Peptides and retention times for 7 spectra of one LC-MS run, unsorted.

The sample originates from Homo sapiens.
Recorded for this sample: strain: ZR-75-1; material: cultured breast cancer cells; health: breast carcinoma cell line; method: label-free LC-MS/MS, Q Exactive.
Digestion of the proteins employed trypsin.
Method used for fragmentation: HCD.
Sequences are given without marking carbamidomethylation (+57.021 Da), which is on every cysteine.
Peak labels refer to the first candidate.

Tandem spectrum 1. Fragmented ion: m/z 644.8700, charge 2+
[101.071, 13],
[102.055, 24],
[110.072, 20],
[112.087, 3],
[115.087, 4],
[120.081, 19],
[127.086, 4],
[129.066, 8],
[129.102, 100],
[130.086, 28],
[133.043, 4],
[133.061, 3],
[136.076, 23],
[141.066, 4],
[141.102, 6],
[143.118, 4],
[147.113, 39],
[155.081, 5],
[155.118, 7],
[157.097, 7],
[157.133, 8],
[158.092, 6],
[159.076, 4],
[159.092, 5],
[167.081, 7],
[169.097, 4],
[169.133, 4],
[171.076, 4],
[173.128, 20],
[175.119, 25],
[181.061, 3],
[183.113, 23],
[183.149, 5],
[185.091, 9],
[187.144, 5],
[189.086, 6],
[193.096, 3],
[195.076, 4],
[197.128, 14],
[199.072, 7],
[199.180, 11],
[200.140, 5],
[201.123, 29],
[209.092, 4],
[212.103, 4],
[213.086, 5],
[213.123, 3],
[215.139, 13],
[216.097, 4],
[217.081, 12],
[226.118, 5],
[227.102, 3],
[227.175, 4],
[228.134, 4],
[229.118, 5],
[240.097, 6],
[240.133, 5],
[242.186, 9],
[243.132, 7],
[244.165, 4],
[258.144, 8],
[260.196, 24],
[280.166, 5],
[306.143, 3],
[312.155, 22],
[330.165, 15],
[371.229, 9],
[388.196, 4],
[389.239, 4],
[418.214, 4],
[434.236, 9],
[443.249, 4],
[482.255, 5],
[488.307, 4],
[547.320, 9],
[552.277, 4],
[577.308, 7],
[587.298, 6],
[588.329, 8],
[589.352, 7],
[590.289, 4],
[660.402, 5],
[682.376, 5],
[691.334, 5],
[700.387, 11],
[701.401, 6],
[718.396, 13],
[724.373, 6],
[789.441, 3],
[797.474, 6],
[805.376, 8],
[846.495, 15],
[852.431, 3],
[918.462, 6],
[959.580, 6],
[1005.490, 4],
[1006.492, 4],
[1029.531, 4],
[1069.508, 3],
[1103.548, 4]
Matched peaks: imm E (102.06), y1-H2O (129.10), y1-NH3 (130.09), y1 (147.11), a2 (173.13), b2-H2O (183.11), b2 (201.12), y2-H2O (242.19), y2 (260.20), b3-H2O (312.16), b3 (330.17), y3-H2O (371.23), y3 (389.24), b4 (443.25), y4 (488.31), y10 2+ (588.33), y5 (589.35), b6-H2O (682.38), b6 (700.39), y6 (718.40), y7 (846.50), y8 (959.58)
Match: LSELKETVELK - firm, 99%
Eluted at 37.3 min

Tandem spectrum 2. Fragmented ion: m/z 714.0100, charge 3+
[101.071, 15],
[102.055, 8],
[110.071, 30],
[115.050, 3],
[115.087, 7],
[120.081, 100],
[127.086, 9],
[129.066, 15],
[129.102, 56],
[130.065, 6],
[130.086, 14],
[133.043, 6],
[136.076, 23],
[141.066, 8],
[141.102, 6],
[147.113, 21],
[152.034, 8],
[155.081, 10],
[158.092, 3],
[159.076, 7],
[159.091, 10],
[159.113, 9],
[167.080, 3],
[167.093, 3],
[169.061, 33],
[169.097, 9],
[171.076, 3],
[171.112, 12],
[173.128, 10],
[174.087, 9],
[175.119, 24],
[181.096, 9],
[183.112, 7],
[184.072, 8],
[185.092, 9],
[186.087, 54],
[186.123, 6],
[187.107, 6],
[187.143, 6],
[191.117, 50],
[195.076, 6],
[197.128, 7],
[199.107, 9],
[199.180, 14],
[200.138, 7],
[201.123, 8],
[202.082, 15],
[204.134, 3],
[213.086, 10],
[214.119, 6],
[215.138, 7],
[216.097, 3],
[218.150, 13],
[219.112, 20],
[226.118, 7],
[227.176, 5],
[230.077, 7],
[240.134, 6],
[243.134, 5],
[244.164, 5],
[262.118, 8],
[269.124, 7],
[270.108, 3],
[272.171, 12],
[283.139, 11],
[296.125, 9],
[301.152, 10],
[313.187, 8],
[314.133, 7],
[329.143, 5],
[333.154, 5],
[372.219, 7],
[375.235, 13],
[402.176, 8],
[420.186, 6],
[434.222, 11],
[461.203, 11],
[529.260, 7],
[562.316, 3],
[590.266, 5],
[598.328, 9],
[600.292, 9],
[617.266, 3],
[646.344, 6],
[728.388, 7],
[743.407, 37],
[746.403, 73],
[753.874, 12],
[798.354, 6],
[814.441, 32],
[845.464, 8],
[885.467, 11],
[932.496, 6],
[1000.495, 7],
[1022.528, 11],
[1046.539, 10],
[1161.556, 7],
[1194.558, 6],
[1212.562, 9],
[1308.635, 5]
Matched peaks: imm E (102.06), imm F (120.08), y1-H2O (129.10), y1-NH3 (130.09), y1 (147.11), a2 (191.12), y2-H2O (200.14), y2-NH3 (201.12), y2 (218.15), b2 (219.11), int(PSK) (313.19), int(DPT) (314.13), b3 (333.15), b4-H2O (402.18), b4 (420.19), y4 (434.22), int(DPTF) (461.20), int(PSKSE) (529.26), y5 (562.32), int(PSKSEA) (600.29), b6-NH3 (617.27), y7-H2O (728.39), y7 (746.40), y14 2+ (753.87), y8 (845.46), y9 (932.50), y10 (1046.54), y11 (1161.56), y12 (1308.64)
Match: AFNSVDPTFDNSVPSKSEAK - firm, 99%
Eluted at 61.9 min

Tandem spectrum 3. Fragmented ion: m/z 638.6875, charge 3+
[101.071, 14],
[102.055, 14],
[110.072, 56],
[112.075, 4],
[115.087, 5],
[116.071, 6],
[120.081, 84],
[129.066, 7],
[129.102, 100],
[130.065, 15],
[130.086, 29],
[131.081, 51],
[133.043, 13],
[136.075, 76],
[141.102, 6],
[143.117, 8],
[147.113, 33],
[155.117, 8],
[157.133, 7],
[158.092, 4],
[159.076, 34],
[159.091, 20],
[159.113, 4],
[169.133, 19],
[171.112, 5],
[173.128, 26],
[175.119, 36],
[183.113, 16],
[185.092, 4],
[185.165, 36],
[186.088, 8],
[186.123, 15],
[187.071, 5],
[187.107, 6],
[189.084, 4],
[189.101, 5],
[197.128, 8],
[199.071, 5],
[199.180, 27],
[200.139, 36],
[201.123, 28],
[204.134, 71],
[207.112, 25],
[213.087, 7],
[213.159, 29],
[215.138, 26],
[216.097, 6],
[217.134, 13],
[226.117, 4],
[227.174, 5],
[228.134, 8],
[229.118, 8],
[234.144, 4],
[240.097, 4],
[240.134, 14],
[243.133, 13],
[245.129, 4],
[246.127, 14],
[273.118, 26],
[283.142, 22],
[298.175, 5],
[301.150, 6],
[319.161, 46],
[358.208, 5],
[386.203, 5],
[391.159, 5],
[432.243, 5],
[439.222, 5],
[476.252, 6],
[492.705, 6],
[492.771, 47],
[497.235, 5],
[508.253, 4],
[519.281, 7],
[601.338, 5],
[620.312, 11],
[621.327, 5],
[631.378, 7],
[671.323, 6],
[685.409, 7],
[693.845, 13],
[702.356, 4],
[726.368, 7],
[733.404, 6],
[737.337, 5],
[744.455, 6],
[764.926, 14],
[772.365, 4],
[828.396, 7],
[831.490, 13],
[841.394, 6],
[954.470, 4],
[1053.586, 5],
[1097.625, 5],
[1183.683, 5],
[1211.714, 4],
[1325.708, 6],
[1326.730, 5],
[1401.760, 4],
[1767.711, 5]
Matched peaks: y1-H2O (129.10), y1-NH3 (130.09), a2 (131.08), imm C(cam) (133.04), y1 (147.11), b2 (159.08), y2-H2O (186.12), y2-NH3 (187.11), y2 (204.13), b3 (273.12), y3-H2O (301.15), y3 (319.16), y7-H2O 2+ (358.21), b4 (386.20), y4 (432.24), b9-H2O 2+ (476.25), y5 (519.28), y7 (733.40), y14 2+ (764.93)
Match: SANICIGRPVLLTSLN(deam)GK - firm, 99%
Eluted at 126.8 min

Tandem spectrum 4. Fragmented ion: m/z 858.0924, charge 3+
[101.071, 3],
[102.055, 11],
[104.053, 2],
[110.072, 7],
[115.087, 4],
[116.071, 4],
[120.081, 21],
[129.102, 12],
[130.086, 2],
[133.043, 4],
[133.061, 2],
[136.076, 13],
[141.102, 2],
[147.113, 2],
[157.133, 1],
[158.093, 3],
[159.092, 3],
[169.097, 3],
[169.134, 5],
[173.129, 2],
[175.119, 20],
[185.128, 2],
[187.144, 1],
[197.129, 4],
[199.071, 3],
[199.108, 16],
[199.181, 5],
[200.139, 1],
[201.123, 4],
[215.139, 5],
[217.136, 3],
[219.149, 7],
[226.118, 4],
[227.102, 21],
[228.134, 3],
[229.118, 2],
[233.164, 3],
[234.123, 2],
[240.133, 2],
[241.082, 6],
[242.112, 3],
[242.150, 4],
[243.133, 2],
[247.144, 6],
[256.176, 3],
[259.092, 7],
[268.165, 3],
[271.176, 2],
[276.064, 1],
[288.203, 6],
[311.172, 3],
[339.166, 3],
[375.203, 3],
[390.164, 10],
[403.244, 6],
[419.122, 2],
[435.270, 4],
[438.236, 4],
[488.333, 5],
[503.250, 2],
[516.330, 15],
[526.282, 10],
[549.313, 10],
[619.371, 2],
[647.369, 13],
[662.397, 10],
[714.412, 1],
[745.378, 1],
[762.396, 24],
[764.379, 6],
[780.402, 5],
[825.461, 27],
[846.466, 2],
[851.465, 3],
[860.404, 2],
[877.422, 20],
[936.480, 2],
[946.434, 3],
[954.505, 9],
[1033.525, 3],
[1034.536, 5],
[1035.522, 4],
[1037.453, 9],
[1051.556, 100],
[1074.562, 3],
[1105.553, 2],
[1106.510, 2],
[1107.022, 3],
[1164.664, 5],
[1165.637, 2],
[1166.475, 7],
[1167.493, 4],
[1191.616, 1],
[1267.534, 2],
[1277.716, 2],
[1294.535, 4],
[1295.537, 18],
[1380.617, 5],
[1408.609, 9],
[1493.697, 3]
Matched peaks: imm E (102.06), imm M (104.05), b2-NH3 2+ (120.08), imm C(cam) (133.04), imm Y (136.08), y1-NH3 (158.09), y1 (175.12), int(PE-CO) (199.11), int(LN-CO) (200.14), int(EL-CO) (215.14), int(VF-CO) (219.15), int(PE) (227.10), int(LN) (228.13), int(EE-H2O) (241.08), int(EL) (243.13), int(VF) (247.14), b2 (256.18), int(EE) (259.09), y2-NH3 (271.18), int(N(deam)C) (276.06), y2 (288.20), int(LNF) (375.20), int(PEY) (390.16), b3 (403.24), int(CEE) (419.12), y3 (435.27), a4 (488.33), int(IPEY) (503.25), b4 (516.33), y8 2+ (526.28), y4 (549.31), a5 (619.37), b5 (647.37), y5 (662.40), b6 (762.40), y6 (825.46), b7-NH3 (860.40), b7 (877.42), y7 (954.51), y8-NH3 (1034.54), b8 (1037.45), y8 (1051.56), a10 (1267.53), y10 (1277.72), b10 (1295.54), a11 (1380.62), b11 (1408.61)
Match: RVFIMDN(deam)CEELIPEYLNFIR - firm, 99%
Eluted at 225.7 min

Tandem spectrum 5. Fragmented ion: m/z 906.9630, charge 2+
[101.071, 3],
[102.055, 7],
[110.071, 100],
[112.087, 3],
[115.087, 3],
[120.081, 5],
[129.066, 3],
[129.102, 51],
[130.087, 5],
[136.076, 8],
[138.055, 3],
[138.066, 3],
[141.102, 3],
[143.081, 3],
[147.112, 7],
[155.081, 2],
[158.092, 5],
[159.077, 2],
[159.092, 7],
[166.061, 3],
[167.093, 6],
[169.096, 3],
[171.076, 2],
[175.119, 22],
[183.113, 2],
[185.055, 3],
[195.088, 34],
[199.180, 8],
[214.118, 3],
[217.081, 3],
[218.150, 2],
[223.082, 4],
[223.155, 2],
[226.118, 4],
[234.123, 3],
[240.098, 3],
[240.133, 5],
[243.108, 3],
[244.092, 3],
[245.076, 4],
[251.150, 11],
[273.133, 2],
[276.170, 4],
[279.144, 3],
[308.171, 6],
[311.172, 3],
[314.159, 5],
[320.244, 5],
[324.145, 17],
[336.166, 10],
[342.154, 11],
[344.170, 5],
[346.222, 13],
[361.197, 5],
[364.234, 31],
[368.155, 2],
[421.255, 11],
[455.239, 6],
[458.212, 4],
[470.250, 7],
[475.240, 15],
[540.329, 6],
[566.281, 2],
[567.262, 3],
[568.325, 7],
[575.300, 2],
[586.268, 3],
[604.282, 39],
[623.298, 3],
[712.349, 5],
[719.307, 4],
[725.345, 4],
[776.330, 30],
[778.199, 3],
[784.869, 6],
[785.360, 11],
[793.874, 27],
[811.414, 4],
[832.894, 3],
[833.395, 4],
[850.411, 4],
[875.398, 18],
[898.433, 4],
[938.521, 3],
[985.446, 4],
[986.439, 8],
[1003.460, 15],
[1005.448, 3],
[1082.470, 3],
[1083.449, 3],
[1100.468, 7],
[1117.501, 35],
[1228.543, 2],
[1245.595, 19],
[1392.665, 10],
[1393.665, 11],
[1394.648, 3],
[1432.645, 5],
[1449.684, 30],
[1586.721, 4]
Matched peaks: imm Q (101.07), imm E (102.06), imm H (110.07), imm R-NH3 (112.09), imm F (120.08), y1-NH3 (158.09), imm W (159.09), int(HG-CO) (167.09), y1 (175.12), int(HG) (195.09), a2 (199.18), int(DE-CO) (217.08), int(LH-CO) (223.16), int(NQ) (243.11), int(EN) (244.09), int(DE) (245.08), int(LH) (251.15), int(FK) (276.17), int(LHG) (308.17), int(HGF) (342.15), y2-NH3 (344.17), b3-H2O (346.22), y2 (361.20), b3 (364.23), b4 (421.26), int(LHGF) (455.24), y3-NH3 (458.21), int(HGFK) (470.25), y3 (475.24), a5 (540.33), b5 (568.33), y4-H2O (586.27), y4 (604.28), y10 2+ (623.30), y5 (719.31), y12 2+ (725.35), y6 (776.33), y13-H2O 2+ (784.87), y13-NH3 2+ (785.36), y13 2+ (793.87), y14 2+ (850.41), y7 (875.40), b8 (938.52), y8-H2O (985.45), y8-NH3 (986.44), y8 (1003.46), y9-NH3 (1100.47), y9 (1117.50), y10 (1245.60), y11 (1392.67), y11 isotope (1393.67), y12-NH3 (1432.65), y12 (1449.68)
Match: ILHGFKNQVGDENWR - firm, 99%
Eluted at 37.0 min

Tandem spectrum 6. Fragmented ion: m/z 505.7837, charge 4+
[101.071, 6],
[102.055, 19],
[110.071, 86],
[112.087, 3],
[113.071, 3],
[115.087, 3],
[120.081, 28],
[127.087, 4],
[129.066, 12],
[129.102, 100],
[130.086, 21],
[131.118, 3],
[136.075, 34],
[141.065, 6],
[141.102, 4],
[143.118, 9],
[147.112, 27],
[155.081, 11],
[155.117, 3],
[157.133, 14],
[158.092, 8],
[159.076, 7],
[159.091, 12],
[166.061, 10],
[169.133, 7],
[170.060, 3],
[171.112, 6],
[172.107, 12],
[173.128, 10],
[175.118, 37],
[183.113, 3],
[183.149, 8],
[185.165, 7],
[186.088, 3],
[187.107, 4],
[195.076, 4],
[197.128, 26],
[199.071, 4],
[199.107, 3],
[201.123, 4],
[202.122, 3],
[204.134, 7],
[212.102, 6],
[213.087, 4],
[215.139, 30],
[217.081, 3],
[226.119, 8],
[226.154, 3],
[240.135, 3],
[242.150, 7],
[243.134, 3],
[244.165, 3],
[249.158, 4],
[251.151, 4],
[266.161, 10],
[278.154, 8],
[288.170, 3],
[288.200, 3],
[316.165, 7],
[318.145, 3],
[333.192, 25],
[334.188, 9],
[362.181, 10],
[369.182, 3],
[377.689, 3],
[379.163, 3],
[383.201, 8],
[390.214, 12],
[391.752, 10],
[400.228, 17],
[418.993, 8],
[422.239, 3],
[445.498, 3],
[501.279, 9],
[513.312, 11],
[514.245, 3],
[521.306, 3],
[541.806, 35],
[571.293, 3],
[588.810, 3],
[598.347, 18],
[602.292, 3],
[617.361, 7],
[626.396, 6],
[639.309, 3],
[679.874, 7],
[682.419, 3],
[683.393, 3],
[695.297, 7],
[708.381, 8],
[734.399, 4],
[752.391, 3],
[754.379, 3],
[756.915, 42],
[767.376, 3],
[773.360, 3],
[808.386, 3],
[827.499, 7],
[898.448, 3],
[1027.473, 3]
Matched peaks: imm Q (101.07), a1 (102.06), imm H (110.07), imm R-NH3 (112.09), imm Y (136.08), y1-NH3 (158.09), y1 (175.12), a2 (215.14), b2 (243.13), int(PGY) (318.15), b3-H2O (362.18), y3-NH3 (383.20), y6 2+ (391.75), y3 (400.23), precursor-H2O 4+ (501.28), y4 (513.31), y9 2+ (541.81), y10 2+ (598.35), y5 (626.40), y11 2+ (679.87), y13 2+ (756.92)
Match: EIHKPGYLANDRLLPQR - firm, 99%
Eluted at 37.7 min

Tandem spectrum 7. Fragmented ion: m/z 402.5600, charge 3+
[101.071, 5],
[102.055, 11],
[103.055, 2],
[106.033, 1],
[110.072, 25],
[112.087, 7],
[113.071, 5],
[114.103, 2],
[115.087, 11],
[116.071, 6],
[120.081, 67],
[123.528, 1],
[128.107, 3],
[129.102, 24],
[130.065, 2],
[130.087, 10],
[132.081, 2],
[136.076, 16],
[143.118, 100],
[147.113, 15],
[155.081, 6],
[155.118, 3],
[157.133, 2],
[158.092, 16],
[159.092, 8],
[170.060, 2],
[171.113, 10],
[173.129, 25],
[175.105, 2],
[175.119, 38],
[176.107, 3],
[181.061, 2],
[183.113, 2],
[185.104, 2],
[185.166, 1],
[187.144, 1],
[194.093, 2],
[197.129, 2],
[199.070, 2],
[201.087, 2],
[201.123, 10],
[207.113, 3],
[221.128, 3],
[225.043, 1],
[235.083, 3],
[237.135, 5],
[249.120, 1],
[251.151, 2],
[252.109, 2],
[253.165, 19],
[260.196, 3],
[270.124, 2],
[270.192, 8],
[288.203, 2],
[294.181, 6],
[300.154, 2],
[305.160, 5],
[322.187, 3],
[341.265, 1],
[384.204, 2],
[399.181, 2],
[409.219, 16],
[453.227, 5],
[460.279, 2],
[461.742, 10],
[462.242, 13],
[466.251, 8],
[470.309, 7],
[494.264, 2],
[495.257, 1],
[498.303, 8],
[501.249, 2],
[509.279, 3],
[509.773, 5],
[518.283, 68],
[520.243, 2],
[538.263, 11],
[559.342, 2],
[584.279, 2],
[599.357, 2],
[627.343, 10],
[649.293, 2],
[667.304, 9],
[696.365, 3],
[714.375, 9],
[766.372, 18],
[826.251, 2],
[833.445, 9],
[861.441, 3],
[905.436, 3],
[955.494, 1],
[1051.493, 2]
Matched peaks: imm E (102.06), imm R-NH3 (112.09), imm F (120.08), a2 (143.12), y1-NH3 (158.09), b2 (171.11), y1 (175.12), int(IR) (270.19), y2-NH3 (305.16), y2 (322.19), y3 (409.22), y7-NH3 2+ (453.23), y7 2+ (461.74), int(IRVE) (498.30), y8-H2O 2+ (509.28), y8-NH3 2+ (509.77), y8 2+ (518.28), y4 (538.26), y5-H2O (649.29), y5 (667.30), y6 (766.37)
Match: GIIRVEESFR - firm, 99%
Eluted at 47.9 min